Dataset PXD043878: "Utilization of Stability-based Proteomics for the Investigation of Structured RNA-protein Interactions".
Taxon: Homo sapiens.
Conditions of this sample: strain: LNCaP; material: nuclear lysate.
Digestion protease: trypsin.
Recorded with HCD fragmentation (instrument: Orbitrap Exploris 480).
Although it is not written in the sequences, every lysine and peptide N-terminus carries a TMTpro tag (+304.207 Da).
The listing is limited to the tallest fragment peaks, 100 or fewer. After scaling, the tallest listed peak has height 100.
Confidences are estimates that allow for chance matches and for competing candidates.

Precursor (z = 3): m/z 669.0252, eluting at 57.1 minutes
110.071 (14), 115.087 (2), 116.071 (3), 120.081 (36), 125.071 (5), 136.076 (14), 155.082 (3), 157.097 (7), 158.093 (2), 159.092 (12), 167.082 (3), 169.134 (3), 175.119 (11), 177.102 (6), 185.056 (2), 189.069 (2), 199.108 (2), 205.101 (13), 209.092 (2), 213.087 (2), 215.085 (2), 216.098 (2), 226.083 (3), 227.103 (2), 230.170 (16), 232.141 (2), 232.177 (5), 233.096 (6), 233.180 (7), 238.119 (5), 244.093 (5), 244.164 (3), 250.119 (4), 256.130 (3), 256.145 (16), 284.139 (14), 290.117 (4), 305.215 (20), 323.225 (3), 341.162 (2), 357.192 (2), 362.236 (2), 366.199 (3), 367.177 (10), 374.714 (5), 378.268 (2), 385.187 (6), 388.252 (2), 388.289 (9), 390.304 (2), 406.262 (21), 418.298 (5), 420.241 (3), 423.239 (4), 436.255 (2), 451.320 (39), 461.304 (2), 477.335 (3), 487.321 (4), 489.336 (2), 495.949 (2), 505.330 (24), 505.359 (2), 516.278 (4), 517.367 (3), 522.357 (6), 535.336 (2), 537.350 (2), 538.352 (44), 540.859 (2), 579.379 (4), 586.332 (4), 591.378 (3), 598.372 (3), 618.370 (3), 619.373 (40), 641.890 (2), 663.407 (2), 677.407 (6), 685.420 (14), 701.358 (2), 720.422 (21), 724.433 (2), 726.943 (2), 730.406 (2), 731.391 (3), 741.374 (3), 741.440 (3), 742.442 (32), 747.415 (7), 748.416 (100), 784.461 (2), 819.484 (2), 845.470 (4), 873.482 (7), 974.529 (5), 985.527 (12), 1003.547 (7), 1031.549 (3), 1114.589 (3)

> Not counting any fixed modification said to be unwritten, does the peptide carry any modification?
No reportable modification.

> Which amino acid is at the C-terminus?
It is lysine (K).

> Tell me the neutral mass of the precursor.
The m/z less the proton mass (1.00728), all multiplied by 3, is 2004.054 Da.

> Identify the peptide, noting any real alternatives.
1. TVNEPWTMGFSK (firm, 99%)

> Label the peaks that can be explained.
ion	m/z
y1	451.320
y2	538.352
y3	685.420
y4	742.442
y5	873.482
y6	974.529
b1	406.262
b2	505.330
b3	619.373
b4	748.416
b5	845.470
b6	1031.549
y4-H2O	724.433
b2-H2O	487.321
b4-H2O	730.406
b4-NH3	731.391
b7-H2O	1114.589
a1	378.268
a2	477.335
a3	591.378
a4	720.422
a6	1003.547
int(MG)	189.069
int(EP-CO)	199.108
int(TM-CO)	205.101
int(EP-H2O)	209.092
int(TM-H2O)	215.085
int(NE-CO)	216.098
int(NE-H2O)	226.083
int(EP)	227.103
int(TM)	233.096
int(NE)	244.093
int(PW-CO)	256.145
int(PW)	284.139
int(TMG)	290.117
int(PWT-H2O)	367.177
int(PWT)	385.187
imm. F	120.081
imm. W	159.092
intact tag	305.215

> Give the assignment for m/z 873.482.
It is y5 at m/z 873.482: the last 5 residues (MGFSK), charge 1+.

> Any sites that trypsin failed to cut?
Missed cleavages: none.

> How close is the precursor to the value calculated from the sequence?
The expected m/z is 669.0285, making the error -4.9 ppm.

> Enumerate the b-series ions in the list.
b1, b2, b3, b4, b5 and b6.